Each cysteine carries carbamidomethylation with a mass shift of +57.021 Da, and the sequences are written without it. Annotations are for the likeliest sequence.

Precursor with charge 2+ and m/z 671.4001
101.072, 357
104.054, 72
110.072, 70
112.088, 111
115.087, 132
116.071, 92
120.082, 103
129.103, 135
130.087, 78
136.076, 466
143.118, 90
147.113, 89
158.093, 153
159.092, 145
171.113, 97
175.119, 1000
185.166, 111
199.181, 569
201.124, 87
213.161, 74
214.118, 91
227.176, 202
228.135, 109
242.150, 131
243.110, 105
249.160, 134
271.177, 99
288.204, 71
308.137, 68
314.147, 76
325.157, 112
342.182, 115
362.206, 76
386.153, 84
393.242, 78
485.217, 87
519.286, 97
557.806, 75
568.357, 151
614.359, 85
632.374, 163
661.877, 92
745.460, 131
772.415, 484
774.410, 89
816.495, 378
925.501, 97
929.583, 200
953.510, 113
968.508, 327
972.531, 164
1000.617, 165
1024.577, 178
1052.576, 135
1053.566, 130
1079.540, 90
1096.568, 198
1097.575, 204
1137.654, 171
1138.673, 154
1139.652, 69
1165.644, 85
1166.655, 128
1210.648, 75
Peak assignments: no assignments
Top candidate: unknown
Observed mass: 1340.786 Da

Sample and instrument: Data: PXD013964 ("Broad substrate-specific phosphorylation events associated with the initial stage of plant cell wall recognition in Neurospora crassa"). The sample was obtained from Neurospora crassa. The sample: strain: FGSC 2489; genotype: wild type; medium: Vogel's salts, pre-grown on 2% sucrose; treatment: cellobiose; dose: 0.5%; time: 2 minute. Digested with trypsin. The data come from Q Exactive.